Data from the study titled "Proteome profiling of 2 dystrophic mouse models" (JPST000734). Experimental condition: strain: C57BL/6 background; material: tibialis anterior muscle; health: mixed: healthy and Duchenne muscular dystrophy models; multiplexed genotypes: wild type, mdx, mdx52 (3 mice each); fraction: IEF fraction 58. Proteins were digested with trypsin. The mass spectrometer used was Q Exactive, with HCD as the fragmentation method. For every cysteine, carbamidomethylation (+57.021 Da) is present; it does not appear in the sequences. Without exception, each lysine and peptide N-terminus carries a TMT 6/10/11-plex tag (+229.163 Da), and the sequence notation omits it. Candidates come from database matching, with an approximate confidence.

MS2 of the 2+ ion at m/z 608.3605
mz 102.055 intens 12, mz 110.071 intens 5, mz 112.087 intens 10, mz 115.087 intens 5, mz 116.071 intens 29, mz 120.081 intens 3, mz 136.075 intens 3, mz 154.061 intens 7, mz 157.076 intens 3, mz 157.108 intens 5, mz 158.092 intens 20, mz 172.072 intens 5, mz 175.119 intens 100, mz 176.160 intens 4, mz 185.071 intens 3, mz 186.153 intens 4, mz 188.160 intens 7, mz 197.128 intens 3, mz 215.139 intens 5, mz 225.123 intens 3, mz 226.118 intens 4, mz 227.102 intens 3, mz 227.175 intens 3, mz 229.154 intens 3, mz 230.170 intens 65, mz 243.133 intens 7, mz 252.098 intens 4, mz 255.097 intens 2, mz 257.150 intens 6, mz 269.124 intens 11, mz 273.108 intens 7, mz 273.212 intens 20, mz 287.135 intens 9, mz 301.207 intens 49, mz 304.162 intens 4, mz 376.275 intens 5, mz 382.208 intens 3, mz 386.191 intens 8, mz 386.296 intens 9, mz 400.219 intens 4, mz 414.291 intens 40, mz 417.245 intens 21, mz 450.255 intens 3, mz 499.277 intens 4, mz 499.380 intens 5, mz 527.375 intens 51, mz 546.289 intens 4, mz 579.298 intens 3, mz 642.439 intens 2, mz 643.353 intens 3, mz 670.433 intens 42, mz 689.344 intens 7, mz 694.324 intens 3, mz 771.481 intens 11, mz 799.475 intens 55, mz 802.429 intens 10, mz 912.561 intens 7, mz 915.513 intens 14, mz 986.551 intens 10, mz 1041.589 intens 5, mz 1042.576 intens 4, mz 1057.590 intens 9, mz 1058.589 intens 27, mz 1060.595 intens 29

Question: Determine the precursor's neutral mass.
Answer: Applying (m/z − 1.00728) × 2 yields 1214.706 Da.

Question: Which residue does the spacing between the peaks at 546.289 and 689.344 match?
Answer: The gap comes to 143.055. The residue that fits is glutamate (E) with methylation, residue mass 143.058.

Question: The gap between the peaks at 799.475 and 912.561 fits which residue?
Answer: The spacing comes out at 113.086. That corresponds to leucine or isoleucine (L/I), residue mass 113.084.

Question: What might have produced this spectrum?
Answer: ALLE[Methyl]EIER (confidence 90%)

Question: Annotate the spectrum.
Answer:
102.055 immonium E
112.087 immonium R-NH3
157.108 y1-H2O
158.092 y1-NH3
175.119 y1
215.139 int EI-CO
225.123 int EI-H2O
227.175 int LL
229.154 int LE[Methyl]-CO
230.170 cleaved tag
243.133 int EI
255.097 int E[Methyl]E-H2O
257.150 int LE[Methyl]
273.108 int E[Methyl]E
273.212 a1
287.135 y2-NH3
301.207 b1
304.162 y2
386.191 int LE[Methyl]E
386.296 a2
400.219 y3-NH3
414.291 b2
417.245 y3
499.277 int LLE[Methyl]E
499.380 a3
527.375 b3
546.289 y4
642.439 a4
670.433 b4
689.344 y5
771.481 a5
799.475 b5
802.429 y6
912.561 b6
915.513 y7

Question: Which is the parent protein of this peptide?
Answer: Plectin (Plec, Q9QXS1), residues 1398 to 1405 (shared; other genes: 1).

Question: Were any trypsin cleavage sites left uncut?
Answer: No, none.

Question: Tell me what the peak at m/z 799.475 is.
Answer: m/z 799.475, ion b5, the first 5 residues (ALLEE), charge 1+.

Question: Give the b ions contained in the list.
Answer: b1, b2, b3, b4, b5 and b6.